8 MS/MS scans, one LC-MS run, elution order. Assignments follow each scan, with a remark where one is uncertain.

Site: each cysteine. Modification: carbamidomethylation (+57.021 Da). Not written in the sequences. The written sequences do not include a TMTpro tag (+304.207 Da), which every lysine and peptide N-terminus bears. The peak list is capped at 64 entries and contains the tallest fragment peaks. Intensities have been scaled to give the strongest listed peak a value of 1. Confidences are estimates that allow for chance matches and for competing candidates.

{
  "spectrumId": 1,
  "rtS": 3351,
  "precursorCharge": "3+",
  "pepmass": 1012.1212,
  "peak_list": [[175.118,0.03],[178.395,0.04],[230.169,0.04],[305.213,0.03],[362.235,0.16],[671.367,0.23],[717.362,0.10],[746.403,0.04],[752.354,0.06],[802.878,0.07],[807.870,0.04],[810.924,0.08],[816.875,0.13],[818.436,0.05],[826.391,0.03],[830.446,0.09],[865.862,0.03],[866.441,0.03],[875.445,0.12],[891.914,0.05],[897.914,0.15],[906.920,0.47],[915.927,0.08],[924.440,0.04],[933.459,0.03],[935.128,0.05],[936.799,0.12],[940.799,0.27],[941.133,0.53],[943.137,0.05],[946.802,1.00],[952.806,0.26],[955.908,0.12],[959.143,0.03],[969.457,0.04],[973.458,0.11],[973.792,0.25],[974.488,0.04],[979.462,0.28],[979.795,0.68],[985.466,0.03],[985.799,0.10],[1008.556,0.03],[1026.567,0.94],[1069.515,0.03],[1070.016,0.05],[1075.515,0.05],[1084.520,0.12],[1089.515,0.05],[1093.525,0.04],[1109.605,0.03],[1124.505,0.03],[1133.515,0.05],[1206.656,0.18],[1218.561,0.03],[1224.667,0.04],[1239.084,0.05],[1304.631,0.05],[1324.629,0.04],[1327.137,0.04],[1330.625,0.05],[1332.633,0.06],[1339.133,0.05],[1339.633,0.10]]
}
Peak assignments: {"y1": 175.118, "y9": 717.362, "y10": 830.446, "y12": 1026.567, "y14": 1304.631, "y18^2": 924.440, "b1": 362.235, "b4": 671.367, "b5": 818.436, "b12^2": 865.862, "y12-H2O": 1008.556, "y13-H3PO4": 1109.605, "y14-H3PO4": 1206.656, "y16-H3PO4^2": 746.403, "y17-H3PO4^2": 810.924, "y18-H3PO4^2": 875.445, "y18-NH3^2": 915.927, "y22-H3PO4^2": 1133.515, "b7-H3PO4": 974.488, "b8-H3PO4": 1089.515, "b9-H3PO4": 1218.561, "b11-H3PO4^2": 752.354, "b12-H3PO4^2": 816.875, "b14-H3PO4^2": 955.908, "precursor-H3PO4^3": 979.462, "cleaved tag": 305.213, "precursor-H3PO4^3 13C": 979.795}
Shortlist:
- GPPDFS(ph)SDEEREPT(ph)PVLGSGAAAAGR 60%
- GPPDFSS(ph)DEEREPT(ph)PVLGSGAAAAGR 40%
Same sequence; the site is what is uncertain.

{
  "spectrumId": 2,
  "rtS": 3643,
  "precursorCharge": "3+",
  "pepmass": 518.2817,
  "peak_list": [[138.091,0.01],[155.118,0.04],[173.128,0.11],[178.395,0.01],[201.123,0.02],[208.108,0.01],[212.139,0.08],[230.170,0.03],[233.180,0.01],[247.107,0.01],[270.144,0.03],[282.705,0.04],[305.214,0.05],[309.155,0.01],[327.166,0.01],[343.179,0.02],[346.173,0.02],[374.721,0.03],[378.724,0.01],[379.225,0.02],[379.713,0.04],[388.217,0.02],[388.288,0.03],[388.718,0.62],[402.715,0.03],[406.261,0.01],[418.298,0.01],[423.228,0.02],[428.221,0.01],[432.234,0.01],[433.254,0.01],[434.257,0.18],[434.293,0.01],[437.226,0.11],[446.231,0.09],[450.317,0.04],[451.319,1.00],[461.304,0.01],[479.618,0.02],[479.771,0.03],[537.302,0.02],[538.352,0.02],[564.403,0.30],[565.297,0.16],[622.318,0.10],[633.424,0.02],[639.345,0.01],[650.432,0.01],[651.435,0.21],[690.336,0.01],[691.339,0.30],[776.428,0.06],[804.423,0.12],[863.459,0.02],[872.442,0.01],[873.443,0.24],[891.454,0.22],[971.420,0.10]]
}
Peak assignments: {"y1": 451.319, "y2": 564.403, "y2^2": 282.705, "y3": 651.435, "b1": 434.257, "b2": 565.297, "b3": 622.318, "y1-NH3": 434.293, "y3-H2O": 633.424, "b4-H3PO4": 691.339, "b5-H3PO4": 804.423, "b6-H3PO4": 891.454, "b6-H2O": 971.420, "a1": 406.261, "a2": 537.302, "int. LS-CO": 173.128, "int. LS": 201.123, "cleaved tag": 305.214}
Shortlist:
- EMGS(ph)LSIK 99%
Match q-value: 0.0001

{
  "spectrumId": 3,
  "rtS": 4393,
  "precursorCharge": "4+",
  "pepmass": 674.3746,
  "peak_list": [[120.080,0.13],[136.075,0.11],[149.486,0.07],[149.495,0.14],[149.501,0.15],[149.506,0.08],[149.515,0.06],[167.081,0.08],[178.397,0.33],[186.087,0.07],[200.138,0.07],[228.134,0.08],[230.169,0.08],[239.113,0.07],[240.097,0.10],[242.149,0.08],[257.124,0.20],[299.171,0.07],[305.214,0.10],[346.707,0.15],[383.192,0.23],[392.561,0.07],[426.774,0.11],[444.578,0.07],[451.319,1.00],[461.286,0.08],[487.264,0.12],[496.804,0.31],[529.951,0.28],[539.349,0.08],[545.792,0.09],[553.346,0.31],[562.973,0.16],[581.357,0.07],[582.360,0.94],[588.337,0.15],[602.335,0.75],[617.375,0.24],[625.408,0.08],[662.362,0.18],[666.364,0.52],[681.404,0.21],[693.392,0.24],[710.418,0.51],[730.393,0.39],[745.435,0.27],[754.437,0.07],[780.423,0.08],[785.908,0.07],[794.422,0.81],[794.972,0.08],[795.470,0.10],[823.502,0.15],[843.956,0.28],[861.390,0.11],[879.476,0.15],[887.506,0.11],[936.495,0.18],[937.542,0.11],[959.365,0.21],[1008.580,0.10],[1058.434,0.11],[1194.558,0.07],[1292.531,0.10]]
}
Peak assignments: {"y1": 451.319, "y2": 582.360, "y3": 710.418, "y4": 823.502, "y5": 937.542, "y6": 1008.580, "b2^2": 426.774, "b4^2": 545.792, "b5^2": 602.335, "b6^2": 666.364, "b7^2": 730.393, "b8^2": 794.422, "b9^2": 843.956, "b10^2": 879.476, "b11^2": 936.495, "y3-NH3": 693.392, "b3-H3PO4^2": 461.286, "b4-H3PO4^2": 496.804, "b5-H3PO4^2": 553.346, "b6-H3PO4^2": 617.375, "b7-H3PO4^2": 681.404, "b8-H3PO4^2": 745.435, "b8-NH3^2": 785.908, "b9-H3PO4^2": 794.972, "b11-H3PO4^2": 887.506, "int. AN": 186.087, "int. QV-CO": 200.138, "int. QV": 228.134, "int. IQ": 242.149, "int. QQ": 257.124, "int. QVA": 299.171, "cleaved tag": 305.214, "b9-H3PO4^2 13C": 795.470}
Shortlist:
- KDS(ph)AIQQQVANLQMK 99%
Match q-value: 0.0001

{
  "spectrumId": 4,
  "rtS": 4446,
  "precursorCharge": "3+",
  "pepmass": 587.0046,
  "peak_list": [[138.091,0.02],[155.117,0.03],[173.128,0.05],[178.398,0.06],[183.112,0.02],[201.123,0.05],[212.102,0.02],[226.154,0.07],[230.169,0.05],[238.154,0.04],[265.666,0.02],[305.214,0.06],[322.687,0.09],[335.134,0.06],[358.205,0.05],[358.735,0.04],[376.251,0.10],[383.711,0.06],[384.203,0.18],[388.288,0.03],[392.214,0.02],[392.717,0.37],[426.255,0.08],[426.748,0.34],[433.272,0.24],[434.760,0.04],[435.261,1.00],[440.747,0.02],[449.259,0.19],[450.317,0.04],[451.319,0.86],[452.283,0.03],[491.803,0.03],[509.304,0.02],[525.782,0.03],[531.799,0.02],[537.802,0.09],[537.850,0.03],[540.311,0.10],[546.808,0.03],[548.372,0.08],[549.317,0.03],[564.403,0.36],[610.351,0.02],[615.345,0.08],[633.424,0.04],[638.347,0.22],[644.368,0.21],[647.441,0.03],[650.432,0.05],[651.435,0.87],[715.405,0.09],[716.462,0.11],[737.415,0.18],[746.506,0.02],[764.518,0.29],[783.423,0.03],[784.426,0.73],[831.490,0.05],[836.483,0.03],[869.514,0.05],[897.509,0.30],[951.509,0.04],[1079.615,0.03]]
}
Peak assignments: {"y1": 451.319, "y2": 564.403, "y3": 651.435, "y4": 764.518, "y8^2": 615.345, "b1": 376.251, "b2": 433.272, "b4": 644.368, "b5": 715.405, "y3-H2O": 633.424, "y4-H2O": 746.506, "y7-H2O^2": 549.317, "b6-H3PO4": 784.426, "b7-H3PO4": 897.509, "int. IS-CO": 173.128, "int. IS-H2O": 183.112, "int. IS": 201.123, "int. PN": 212.102, "cleaved tag": 305.214}
Shortlist:
- AGPNAS(ph)IISLK 99%
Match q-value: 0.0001

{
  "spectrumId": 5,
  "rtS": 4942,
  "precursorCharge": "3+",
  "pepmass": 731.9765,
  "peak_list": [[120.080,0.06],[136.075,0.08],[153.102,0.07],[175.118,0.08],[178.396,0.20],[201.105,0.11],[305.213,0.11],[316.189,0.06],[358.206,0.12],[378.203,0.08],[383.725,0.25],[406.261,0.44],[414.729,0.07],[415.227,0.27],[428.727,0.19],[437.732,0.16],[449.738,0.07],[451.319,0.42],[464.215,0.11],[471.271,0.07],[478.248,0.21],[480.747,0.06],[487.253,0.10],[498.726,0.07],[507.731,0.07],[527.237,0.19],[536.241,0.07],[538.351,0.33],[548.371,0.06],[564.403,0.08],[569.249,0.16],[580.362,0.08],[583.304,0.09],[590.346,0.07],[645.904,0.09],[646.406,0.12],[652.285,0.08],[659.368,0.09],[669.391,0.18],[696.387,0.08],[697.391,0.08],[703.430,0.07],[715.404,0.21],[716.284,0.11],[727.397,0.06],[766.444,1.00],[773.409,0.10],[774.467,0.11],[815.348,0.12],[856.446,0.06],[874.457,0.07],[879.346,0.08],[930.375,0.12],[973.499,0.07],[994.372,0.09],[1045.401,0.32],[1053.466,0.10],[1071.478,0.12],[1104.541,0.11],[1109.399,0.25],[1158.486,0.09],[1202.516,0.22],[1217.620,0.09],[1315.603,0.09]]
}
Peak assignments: {"y1": 175.118, "y4": 569.249, "y5": 716.284, "y6": 879.346, "y7": 994.372, "y8": 1109.399, "b1": 406.261, "b3": 590.346, "y5-CH4SO": 652.285, "y6-CH4SO": 815.348, "y7-CH4SO": 930.375, "y8-CH4SO": 1045.401, "y9-CH4SO": 1158.486, "b4-H3PO4": 659.368, "b5-H3PO4": 773.409, "b6-H3PO4": 874.457, "F immonium": 120.080, "Y immonium": 136.075, "cleaved tag": 305.213}
Shortlist:
- TPSS(ph)NTLDDYM(ox)SCFR 75%
- TPSSNT(ph)LDDYM(ox)SCFR 20%
Same sequence; the site is what is uncertain.

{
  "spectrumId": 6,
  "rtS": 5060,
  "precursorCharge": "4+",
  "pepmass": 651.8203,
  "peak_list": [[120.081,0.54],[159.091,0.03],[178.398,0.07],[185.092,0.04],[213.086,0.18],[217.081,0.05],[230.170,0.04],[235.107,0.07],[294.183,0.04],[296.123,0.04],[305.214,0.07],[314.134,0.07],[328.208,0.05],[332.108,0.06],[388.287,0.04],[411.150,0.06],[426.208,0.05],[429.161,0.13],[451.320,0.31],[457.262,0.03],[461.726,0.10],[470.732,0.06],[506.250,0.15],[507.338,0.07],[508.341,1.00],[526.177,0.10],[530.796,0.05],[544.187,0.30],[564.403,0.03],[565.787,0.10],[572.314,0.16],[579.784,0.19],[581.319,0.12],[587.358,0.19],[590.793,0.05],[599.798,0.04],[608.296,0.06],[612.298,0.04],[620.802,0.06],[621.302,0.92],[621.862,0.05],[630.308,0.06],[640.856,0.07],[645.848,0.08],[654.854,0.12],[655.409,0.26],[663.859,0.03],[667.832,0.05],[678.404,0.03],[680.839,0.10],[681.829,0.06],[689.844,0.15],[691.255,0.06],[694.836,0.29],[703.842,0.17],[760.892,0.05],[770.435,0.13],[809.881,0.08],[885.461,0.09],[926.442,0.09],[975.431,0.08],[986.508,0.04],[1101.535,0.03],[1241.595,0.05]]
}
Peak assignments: {"y1": 451.320, "y2": 508.341, "y3": 655.409, "y3^2": 328.208, "y4": 770.435, "y5": 885.461, "y6": 986.508, "y7": 1101.535, "y8^2": 599.798, "b6^2": 470.732, "b7^2": 506.250, "b8^2": 579.784, "b9^2": 630.308, "b10^2": 703.842, "b12^2": 809.881, "b15^2": 975.431, "y8-H2O^2": 590.793, "b3-H3PO4": 587.358, "b3-H3PO4^2": 294.183, "b5-H2O^2": 426.208, "b6-H2O^2": 461.726, "b7-H3PO4^2": 457.262, "b8-H3PO4^2": 530.796, "b9-H2O": 1241.595, "b9-H3PO4^2": 581.319, "b9-H2O^2": 621.302, "b10-H3PO4^2": 654.854, "b10-H2O^2": 694.836, "b12-H3PO4^2": 760.892, "b15-H3PO4^2": 926.442, "int. PS": 185.092, "int. PD": 213.086, "int. DT": 217.081, "int. PDT-H2O": 296.123, "int. PDT": 314.134, "int. DTD": 332.108, "int. PDTD": 429.161, "int. PDTDD": 544.187, "int. PDTDDF": 691.255, "F immonium": 120.081, "cleaved tag": 305.214}
Shortlist:
- RGS(ph)PSAAFTFPDTDDFGK 95%
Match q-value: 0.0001

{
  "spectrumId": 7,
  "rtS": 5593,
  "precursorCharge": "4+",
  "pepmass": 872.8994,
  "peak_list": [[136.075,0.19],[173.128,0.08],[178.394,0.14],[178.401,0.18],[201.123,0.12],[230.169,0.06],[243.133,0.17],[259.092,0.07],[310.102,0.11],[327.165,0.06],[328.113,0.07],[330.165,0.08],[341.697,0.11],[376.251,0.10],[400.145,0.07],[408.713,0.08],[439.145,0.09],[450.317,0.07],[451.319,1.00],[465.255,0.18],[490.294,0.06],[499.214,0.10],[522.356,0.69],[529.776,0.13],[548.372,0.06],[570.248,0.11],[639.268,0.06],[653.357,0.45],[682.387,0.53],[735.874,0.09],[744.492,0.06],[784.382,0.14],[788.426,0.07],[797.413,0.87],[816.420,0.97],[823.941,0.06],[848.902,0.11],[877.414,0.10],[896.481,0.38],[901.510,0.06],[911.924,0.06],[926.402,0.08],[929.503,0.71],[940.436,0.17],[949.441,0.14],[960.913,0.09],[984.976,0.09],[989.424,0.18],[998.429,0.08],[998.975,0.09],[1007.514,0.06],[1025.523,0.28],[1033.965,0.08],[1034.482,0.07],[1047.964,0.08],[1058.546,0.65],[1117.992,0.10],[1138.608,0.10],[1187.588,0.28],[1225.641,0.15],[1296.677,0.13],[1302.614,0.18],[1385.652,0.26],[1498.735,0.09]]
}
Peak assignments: {"y1": 451.319, "y2": 522.356, "y3": 682.387, "y3^2": 341.697, "y4": 797.413, "y5": 896.481, "y6": 1025.523, "y7": 1138.608, "y8": 1225.641, "y9": 1296.677, "b1": 376.251, "b3": 490.294, "b4": 653.357, "b5": 816.420, "b6": 929.503, "b7": 1058.546, "b8": 1187.588, "b9": 1302.614, "y6-H2O": 1007.514, "b10-H3PO4": 1385.652, "b11-H3PO4": 1498.735, "a5": 788.426, "a6": 901.510, "int. SL-CO": 173.128, "int. SL": 201.123, "int. LE": 243.133, "int. EE": 259.092, "int. SLE": 330.165, "Y immonium": 136.075}
Shortlist:
- AGGYYLEEDT(ph)LS(ph)EGSGVASLEVDCAK 60%
- AGGYYLEEDTLS(ph)EGS(ph)GVASLEVDCAK 20%
- AGGYYLEEDT(ph)LSEGS(ph)GVASLEVDCAK 20%
Same sequence; the site is what is uncertain.

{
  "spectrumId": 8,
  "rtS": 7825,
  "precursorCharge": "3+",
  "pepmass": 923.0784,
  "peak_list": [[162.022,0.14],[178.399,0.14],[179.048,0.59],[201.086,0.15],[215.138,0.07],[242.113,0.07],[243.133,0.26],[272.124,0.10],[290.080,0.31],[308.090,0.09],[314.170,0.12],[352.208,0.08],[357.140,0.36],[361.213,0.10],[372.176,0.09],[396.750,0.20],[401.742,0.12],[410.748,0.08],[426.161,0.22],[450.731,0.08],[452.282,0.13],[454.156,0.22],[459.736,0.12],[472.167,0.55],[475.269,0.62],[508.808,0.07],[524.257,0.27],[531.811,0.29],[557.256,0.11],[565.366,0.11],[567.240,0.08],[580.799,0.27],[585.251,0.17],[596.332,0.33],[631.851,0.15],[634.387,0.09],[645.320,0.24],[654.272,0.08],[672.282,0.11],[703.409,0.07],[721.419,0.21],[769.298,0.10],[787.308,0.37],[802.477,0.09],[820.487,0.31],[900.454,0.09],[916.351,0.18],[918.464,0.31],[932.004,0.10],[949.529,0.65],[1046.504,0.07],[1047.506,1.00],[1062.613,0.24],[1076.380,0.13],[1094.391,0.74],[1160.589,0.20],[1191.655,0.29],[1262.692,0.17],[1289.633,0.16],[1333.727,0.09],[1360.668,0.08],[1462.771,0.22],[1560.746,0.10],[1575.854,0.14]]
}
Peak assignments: {"y1": 179.048, "y2": 308.090, "y10": 1094.391, "b1": 452.282, "b2": 565.366, "b5": 918.464, "b6": 1047.506, "b7": 1160.589, "b8": 1289.633, "b9": 1360.668, "b11": 1560.746, "y2-H2O": 290.080, "y10-H2O": 1076.380, "b3-H3PO4": 634.387, "b4-H3PO4": 721.419, "b5-H3PO4": 820.487, "b5-H2O": 900.454, "b6-H3PO4": 949.529, "b7-H3PO4": 1062.613, "b8-H3PO4": 1191.655, "b9-H3PO4": 1262.692, "b10-H3PO4": 1333.727, "b11-H3PO4": 1462.771, "b12-H3PO4": 1575.854, "int. EA": 201.086, "int. EL-CO": 215.138, "int. PGS": 242.113, "int. EL": 243.133, "int. EAA": 272.124, "int. LEA": 314.170, "int. PGSD": 357.140, "int. ELE": 372.176, "int. PGSDD": 472.167, "int. PGSDDL": 585.251}
Shortlist:
- FLS(ph)SVELEAAELPGSDDLSDEC 90%
- FLSS(ph)VELEAAELPGSDDLSDEC 5%
Same sequence; the site is what is uncertain.
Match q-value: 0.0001

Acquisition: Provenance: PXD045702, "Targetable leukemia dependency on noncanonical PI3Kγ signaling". The sample was sourced from Homo sapiens. Sample details: extract: phosphopeptide enrichment (Fe-NTA). The enzyme used for digestion was trypsin. Instrument: Orbitrap Fusion Lumos; fragmentation: HCD.